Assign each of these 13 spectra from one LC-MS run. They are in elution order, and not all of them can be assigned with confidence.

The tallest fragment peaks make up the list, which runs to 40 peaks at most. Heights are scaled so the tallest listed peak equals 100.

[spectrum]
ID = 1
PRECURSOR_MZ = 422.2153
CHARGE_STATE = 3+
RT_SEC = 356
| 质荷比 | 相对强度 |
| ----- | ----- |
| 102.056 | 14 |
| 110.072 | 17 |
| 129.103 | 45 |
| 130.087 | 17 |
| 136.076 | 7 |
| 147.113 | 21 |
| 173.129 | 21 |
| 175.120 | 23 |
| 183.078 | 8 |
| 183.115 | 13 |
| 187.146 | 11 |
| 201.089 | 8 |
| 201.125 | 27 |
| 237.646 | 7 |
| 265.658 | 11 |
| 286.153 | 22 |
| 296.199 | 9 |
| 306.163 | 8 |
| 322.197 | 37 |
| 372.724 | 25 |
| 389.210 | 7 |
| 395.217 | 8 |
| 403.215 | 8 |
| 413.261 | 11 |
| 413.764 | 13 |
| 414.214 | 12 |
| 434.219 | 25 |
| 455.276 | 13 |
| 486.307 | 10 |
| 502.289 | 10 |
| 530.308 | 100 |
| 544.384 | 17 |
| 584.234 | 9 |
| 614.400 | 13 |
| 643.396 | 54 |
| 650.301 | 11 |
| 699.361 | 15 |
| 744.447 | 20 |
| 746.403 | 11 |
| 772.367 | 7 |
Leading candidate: no peptide assigned

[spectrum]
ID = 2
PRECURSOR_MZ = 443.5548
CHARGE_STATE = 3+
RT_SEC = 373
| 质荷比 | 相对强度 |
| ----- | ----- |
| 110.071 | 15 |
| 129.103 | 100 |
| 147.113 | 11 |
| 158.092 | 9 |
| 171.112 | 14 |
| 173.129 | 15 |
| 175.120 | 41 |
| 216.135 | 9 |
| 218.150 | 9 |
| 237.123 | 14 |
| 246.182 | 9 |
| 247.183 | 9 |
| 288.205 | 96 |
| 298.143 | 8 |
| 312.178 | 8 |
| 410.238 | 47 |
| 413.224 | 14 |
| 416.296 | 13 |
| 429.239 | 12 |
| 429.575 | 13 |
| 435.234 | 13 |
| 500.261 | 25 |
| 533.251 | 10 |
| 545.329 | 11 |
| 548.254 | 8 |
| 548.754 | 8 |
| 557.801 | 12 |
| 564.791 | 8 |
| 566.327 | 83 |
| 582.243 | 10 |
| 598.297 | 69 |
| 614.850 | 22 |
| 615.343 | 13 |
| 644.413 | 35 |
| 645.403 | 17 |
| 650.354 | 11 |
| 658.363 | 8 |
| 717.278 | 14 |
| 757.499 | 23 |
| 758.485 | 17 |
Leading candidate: no confident match

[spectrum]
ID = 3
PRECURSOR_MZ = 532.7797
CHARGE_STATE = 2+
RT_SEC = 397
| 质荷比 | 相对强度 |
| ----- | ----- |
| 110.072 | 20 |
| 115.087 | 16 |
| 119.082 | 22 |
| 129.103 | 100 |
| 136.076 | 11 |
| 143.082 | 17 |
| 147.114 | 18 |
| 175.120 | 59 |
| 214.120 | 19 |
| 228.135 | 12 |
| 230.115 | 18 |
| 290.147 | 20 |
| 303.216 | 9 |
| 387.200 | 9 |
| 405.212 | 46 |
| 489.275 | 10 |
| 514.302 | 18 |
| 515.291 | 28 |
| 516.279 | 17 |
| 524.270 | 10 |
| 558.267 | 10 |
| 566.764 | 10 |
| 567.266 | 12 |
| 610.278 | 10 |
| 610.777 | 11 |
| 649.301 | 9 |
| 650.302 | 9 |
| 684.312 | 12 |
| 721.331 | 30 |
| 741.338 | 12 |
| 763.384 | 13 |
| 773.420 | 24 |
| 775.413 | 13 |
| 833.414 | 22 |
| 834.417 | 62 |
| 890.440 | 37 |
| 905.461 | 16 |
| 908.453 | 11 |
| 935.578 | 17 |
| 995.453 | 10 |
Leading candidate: AAAIYREDR
Conf.: leaning
Peak identities: 115.087: a2, 136.076: immonium Y, 143.082: b2, 175.120: y1, 214.120: b3, 290.147: y2, 524.270: prec-NH3++, 558.267: y4-NH3, 721.331: y5-NH3, 775.413: b7, 834.417: y6-NH3, 890.440: b8

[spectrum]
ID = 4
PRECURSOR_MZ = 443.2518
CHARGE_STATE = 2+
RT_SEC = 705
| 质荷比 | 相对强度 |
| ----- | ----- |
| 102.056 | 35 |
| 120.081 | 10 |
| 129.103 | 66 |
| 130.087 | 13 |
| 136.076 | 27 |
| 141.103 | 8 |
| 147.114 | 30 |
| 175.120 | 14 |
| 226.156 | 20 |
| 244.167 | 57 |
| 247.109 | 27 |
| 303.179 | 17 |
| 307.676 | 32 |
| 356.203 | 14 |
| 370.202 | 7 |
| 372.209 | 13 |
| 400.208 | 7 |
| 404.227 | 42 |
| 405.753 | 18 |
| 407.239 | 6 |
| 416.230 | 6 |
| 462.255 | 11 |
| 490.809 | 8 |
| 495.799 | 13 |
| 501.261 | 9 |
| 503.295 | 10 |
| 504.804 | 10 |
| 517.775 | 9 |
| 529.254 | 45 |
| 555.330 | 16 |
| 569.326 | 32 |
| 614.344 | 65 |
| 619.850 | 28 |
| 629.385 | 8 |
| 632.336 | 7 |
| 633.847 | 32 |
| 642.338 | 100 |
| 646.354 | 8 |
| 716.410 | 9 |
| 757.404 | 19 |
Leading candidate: GWREIPK
Conf.: leaning
Peak identities: 102.056: immonium E, 129.103: y1-H2O, 130.087: y1-NH3, 147.114: y1, 226.156: y2-H2O, 244.167: y2, 370.202: b6++, 400.208: b3, 501.261: a4, 529.254: b4, 614.344: a5, 642.338: b5

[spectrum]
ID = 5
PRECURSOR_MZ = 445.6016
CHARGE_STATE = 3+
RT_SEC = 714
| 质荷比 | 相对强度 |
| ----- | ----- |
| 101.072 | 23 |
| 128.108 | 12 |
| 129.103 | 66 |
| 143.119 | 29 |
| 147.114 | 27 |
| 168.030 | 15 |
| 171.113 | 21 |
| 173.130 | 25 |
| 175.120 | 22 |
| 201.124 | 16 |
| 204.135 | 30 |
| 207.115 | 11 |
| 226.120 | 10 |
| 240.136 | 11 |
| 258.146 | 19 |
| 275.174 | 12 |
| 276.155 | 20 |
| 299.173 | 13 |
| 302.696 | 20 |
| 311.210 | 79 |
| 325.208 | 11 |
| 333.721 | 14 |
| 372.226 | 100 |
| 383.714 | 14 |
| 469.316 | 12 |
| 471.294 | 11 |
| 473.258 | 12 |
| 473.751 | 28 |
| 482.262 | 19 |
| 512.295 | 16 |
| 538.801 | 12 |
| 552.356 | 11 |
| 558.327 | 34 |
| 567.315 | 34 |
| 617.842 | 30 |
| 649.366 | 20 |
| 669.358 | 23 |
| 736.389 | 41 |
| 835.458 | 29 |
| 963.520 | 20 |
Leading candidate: no peptide assigned

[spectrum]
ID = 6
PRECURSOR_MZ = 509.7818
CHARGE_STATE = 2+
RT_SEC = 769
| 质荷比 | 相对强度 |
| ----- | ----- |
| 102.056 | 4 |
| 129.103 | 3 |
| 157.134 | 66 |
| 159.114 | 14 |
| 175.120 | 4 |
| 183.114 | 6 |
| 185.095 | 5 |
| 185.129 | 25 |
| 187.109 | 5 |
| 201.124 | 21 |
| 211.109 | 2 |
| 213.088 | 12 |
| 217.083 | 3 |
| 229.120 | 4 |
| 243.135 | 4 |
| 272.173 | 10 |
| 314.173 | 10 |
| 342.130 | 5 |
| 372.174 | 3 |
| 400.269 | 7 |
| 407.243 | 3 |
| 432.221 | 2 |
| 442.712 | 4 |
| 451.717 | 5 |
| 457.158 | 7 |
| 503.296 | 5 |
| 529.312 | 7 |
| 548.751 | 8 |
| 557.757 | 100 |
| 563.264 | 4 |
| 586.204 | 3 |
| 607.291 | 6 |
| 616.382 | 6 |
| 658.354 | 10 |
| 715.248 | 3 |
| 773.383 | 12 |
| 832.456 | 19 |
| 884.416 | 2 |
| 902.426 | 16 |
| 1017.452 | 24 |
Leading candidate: unknown
A peptide near this m/z would explain some peaks: AIEVPDEDEEKPR (3+, m/z 509.59): 175.120: y1, 185.129: b2, 272.173: y2, 314.173: b3, 400.269: y3, 529.312: y4, 658.354: y5, 773.383: y6, 902.426: y7, 1017.452: y8

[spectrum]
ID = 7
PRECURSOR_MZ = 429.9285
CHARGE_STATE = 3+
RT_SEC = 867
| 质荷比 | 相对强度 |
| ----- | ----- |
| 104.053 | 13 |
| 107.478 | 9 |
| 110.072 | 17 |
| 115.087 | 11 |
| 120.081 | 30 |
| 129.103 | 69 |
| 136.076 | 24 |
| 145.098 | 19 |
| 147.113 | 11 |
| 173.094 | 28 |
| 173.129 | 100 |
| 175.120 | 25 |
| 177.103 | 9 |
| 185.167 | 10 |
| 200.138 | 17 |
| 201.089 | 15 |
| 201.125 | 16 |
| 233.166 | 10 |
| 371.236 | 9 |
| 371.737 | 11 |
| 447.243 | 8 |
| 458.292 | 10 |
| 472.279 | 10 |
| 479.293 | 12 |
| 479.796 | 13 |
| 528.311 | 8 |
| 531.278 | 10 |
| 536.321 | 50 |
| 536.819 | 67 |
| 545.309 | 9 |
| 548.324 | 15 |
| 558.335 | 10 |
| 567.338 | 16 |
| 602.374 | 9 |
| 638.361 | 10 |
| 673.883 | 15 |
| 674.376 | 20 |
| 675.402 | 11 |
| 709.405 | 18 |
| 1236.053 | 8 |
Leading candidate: not identified

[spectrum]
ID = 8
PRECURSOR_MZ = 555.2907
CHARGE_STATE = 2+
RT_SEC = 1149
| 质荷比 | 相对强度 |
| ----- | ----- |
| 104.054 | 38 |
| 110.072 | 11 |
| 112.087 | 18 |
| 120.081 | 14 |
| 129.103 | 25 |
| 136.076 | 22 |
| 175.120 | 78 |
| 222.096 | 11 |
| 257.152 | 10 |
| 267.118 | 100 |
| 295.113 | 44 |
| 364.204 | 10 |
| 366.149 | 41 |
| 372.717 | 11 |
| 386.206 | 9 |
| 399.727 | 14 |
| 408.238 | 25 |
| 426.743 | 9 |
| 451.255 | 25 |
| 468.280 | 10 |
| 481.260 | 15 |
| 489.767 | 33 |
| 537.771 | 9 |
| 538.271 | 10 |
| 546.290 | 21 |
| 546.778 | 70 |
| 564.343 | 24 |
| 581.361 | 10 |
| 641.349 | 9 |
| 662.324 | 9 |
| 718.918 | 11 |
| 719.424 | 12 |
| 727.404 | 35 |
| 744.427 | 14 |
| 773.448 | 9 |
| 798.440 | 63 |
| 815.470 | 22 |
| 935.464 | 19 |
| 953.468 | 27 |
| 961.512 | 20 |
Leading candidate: unknown

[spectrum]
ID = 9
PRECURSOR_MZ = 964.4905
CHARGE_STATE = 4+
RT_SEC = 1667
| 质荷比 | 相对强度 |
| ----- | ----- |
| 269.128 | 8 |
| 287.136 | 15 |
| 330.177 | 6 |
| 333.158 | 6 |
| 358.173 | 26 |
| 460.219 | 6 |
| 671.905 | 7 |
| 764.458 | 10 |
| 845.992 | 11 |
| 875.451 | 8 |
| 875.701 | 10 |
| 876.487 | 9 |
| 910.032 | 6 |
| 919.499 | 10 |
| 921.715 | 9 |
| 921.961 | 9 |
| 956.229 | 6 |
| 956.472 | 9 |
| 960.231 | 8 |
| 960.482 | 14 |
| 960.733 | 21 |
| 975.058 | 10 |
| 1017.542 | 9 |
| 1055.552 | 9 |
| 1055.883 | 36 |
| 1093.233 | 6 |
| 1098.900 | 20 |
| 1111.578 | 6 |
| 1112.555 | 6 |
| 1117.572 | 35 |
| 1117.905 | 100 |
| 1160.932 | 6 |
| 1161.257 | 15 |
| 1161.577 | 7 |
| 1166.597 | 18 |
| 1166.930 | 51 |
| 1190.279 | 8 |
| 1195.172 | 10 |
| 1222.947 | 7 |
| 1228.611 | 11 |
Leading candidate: unassigned

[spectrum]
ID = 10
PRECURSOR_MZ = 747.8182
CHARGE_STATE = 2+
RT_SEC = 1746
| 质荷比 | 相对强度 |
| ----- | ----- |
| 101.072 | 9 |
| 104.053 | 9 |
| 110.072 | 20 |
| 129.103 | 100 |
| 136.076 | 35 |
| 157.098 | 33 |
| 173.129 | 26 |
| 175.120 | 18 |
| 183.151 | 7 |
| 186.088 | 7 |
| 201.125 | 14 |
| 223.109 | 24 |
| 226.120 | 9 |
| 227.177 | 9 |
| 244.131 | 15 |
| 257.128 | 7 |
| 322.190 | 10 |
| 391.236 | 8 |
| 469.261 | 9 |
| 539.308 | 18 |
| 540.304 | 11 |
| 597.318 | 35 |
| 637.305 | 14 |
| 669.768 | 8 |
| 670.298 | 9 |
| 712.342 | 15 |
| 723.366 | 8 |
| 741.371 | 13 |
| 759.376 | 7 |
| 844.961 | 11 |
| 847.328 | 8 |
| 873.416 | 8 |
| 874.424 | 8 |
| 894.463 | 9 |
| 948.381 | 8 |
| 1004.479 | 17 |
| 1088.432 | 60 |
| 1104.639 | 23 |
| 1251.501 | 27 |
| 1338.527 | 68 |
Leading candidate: no peptide assigned

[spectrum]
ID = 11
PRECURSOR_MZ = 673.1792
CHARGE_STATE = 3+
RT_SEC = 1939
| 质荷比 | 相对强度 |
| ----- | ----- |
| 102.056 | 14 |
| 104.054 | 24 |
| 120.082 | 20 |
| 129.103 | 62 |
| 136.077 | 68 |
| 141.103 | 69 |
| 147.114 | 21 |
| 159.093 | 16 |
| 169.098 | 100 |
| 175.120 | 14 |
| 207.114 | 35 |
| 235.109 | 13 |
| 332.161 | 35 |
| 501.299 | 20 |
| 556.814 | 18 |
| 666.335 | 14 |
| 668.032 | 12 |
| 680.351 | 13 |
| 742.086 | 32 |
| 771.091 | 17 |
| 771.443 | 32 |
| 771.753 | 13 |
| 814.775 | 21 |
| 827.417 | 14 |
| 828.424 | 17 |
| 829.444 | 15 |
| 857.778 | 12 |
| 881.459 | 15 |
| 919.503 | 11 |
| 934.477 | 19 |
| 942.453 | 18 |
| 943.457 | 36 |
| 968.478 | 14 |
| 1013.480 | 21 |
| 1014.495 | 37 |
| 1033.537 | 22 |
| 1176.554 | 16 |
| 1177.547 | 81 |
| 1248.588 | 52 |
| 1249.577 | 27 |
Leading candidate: unknown

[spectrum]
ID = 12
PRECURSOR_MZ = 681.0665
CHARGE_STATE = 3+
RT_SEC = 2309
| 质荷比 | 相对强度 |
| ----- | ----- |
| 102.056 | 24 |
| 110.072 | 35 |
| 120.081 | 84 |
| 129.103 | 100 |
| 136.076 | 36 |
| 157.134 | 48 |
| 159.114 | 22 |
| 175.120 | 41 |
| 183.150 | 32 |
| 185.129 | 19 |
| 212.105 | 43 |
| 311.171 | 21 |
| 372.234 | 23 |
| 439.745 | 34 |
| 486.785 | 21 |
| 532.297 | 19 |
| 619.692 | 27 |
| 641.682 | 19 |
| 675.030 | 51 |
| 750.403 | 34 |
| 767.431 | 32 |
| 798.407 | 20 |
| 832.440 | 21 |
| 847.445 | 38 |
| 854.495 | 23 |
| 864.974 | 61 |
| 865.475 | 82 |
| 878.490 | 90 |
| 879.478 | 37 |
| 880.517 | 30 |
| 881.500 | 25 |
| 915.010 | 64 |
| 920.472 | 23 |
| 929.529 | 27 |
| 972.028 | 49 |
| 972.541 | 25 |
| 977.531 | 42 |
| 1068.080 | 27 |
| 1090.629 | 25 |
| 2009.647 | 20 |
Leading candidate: AIPSIEQVIIVPYLRDSK
Conf.: fairly confident
Cleavages seen: 5 of 17; Source protein: Acetoacetate-CoA ligase/acetate-CoA ligase (DEACI_0118, A0A8S0WDS1); Residues: 215-232; Species: Acididesulfobacillus acetoxydans
Peak identities: 102.056: immonium E, 129.103: y1-H2O, 136.076: immonium Y, 157.134: a2, 185.129: b2, 439.745: y7++, 619.692: y16+++, 878.490: y7, 880.517: y15++, 977.531: y8, 1090.629: y9

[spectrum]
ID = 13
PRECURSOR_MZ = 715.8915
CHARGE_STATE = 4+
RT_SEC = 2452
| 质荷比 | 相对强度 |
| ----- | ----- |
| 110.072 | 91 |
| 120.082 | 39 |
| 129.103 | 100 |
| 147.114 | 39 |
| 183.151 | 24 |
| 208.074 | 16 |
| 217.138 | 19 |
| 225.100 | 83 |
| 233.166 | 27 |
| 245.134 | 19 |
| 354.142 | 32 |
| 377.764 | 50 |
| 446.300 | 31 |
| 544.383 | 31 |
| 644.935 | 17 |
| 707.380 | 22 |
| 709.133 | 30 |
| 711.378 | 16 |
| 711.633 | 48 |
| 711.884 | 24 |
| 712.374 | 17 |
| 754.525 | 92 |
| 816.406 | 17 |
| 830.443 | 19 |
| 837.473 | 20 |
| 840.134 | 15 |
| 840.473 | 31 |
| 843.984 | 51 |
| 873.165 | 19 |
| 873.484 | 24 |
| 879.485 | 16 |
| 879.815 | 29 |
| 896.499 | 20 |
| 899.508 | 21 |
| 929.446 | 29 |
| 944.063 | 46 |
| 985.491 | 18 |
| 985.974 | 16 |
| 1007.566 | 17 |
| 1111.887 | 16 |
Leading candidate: unknown

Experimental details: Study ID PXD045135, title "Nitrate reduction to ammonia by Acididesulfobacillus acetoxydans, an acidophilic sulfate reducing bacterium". organism=Acididesulfobacillus acetoxydans. Sample conditions: strain: DSM 29876; material: cells; medium: anoxic basal medium with glycerol and yeast extract; time: mid-exponential phase; treatment: sulfate as electron acceptor (20 mM sulfate). Cleaved with trypsin. Instrument used: Orbitrap Exploris 480. Fragmentation used: HCD.